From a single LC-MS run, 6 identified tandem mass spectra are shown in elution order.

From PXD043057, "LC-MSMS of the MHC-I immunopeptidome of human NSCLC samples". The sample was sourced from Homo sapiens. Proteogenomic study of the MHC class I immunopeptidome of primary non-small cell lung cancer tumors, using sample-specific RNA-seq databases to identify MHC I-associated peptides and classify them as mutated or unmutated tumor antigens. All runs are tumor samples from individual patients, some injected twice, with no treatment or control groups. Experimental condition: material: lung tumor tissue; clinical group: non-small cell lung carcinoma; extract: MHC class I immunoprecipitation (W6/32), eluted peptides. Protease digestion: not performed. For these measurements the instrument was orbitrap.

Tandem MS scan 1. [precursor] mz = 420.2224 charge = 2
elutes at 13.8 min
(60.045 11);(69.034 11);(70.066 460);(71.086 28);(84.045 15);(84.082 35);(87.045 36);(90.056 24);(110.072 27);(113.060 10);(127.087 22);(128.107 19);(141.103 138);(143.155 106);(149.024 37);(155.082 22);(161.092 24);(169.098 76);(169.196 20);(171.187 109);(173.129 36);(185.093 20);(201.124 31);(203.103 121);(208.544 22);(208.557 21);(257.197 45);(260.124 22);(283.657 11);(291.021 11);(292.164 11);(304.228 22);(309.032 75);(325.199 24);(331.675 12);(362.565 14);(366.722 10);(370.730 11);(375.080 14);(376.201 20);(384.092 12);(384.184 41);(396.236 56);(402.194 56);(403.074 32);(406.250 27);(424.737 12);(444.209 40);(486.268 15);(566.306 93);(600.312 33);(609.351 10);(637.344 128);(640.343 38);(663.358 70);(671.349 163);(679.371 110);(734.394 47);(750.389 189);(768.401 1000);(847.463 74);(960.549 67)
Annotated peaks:
mz,ion
203.10,y2 +PS
260.12,y3 +G
444.21,y5 +PS
600.31,y6 +R
671.35,y7 +A
768.40,y8 +P
169.10,b2 +AP
396.24,b4 +AR
637.34,b7 +PSG
734.39,b8 +P
185.09,y2-H2O
750.39,y8-H2O
141.10,a2
609.35,a7
127.09,GP-CO internal
155.08,GP internal
325.20,PAR internal
566.31,PARPSG internal
60.05,Imm-S
70.07,Imm-P
Top hit: APARPSGPS - near certain
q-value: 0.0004
Residues whose order the peaks leave open: P5-S6

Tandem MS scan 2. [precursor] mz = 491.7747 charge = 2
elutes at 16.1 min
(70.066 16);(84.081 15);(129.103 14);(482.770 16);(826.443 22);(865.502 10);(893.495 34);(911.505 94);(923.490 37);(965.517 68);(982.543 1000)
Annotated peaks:
mz,ion
826.44,y8
893.50,b8
865.50,a8
482.77,precursor-H2O++
982.54,precursor
70.07,Imm-P
Top hit: RPRPGVTEA - very likely
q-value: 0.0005
Residues whose order the peaks leave open: P2-E8

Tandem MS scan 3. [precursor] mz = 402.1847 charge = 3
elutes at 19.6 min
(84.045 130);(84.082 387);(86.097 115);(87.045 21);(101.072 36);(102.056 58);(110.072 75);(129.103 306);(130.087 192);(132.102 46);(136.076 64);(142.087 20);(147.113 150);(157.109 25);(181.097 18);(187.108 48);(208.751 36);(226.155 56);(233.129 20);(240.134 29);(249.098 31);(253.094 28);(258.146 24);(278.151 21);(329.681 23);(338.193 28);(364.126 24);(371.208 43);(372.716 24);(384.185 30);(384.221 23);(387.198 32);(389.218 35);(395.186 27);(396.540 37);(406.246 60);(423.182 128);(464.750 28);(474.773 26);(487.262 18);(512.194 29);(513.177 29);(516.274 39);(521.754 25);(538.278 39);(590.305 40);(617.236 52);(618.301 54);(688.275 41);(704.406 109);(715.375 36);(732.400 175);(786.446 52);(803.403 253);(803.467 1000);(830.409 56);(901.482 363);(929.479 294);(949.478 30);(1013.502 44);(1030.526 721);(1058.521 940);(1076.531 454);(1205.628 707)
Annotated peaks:
mz,ion
617.24,y5
688.28,y6 +A
226.16,b2 +KP
389.22,b3 +Y
803.40,b7
512.19,y4-H2O
513.18,y4-NH3
371.21,b3-H2O
84.05,Imm-Q-NH3
84.08,Imm-K-NH3
101.07,Imm-Q
110.07,Imm-H
136.08,Imm-Y
Top hit: KPYQASQHDM - very likely
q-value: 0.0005
Residues whose order the peaks leave open: K1-P2, S6-Q7, H8-M10

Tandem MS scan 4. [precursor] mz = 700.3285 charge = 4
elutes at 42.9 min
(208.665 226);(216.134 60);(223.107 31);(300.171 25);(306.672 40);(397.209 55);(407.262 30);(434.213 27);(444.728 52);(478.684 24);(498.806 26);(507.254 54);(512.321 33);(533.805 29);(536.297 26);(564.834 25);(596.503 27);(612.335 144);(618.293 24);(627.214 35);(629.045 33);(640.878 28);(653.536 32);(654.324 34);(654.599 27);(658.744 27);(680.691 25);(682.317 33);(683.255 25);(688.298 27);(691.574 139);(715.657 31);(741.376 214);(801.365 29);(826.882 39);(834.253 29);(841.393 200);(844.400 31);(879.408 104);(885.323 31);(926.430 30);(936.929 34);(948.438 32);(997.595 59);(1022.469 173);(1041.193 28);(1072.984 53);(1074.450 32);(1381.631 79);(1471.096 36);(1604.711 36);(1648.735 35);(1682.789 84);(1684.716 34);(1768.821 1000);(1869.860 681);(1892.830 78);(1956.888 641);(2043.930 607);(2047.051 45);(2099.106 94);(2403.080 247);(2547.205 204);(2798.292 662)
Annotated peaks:
mz,ion
397.21,y3 +SYK
612.34,y5 +SK
306.67,y5++
741.38,y6 +E
444.73,y7++ +F
841.39,y14++
1768.82,y15 +S
1869.86,y16 +T
1956.89,y17 +S
2043.93,y18 +S
1022.47,y18++
1072.98,y19++ +T
715.66,y19+++
507.25,b4
654.32,b5 +F
801.37,b21+++
926.43,y16-H2O++
2403.08,y21-NH3
1892.83,b17-H2O
223.11,a2
2798.29,precursor
216.13,SK internal
434.21,YNR internal
Top hit: YSKQFTSSTSYNRGDSTFESKSYK - very likely
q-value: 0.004
Residues whose order the peaks leave open: Y1-Q4, Y11-T17, S20-K21, S22-K24

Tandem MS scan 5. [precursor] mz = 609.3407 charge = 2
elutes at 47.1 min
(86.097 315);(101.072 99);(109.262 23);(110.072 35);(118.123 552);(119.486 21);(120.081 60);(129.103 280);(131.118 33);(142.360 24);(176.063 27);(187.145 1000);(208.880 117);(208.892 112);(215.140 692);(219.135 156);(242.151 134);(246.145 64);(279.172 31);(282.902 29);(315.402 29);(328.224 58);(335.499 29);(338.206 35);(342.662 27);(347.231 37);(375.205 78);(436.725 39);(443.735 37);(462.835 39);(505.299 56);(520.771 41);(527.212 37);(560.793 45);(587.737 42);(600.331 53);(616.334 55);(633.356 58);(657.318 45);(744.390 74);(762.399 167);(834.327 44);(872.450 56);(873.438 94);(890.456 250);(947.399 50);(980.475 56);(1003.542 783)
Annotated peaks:
mz,ion
219.14,y2 +TV
347.23,y3 +K
505.30,y5 +GT
633.36,y6 +Q
762.40,y7 +E
890.46,y8 +Q
1003.54,y9 +L
215.14,b2 +TL
328.22,b3 +L
616.33,y6-NH3
744.39,y7-H2O
872.45,y8-H2O
873.44,y8-NH3
436.73,y8-H2O++
187.15,a2
600.33,precursor-H2O++
242.15,LQ internal
86.10,Imm-L/I
101.07,Imm-Q
Top hit: TLLQEQGTKTV - near certain
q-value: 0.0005
Residues whose order the peaks leave open: T1-L2, G7-T8, T10-V11

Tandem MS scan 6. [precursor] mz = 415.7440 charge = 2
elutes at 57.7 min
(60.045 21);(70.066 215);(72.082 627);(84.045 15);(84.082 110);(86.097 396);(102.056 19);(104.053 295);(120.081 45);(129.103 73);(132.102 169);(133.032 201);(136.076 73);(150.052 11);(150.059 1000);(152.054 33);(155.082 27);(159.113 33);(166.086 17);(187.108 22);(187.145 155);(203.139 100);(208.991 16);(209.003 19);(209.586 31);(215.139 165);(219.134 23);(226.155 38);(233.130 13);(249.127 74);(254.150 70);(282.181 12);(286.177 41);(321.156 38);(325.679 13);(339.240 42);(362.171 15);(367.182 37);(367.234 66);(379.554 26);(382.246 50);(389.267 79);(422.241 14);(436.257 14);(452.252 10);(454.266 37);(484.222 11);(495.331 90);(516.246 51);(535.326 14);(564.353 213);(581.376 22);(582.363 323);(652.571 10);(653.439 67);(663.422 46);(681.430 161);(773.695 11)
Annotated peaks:
mz,ion
150.06,y1 +M
249.13,y2 +V
226.16,b2 +KP
382.25,b4 +GV
495.33,b5 +I
582.36,b6 +S
681.43,b7 +V
564.35,b6-H2O
663.42,b7-H2O
653.44,a7
155.08,PG internal
159.11,SV-CO internal
187.11,SV internal
254.15,PGV internal
367.23,PGVI internal
454.27,PGVIS internal
60.05,Imm-S
70.07,Imm-P
72.08,Imm-V
84.08,Imm-K-NH3
86.10,Imm-L/I
104.05,Imm-M
Top hit: KPGVISVM - near certain
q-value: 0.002
Residues whose order the peaks leave open: K1-P2, G3-V4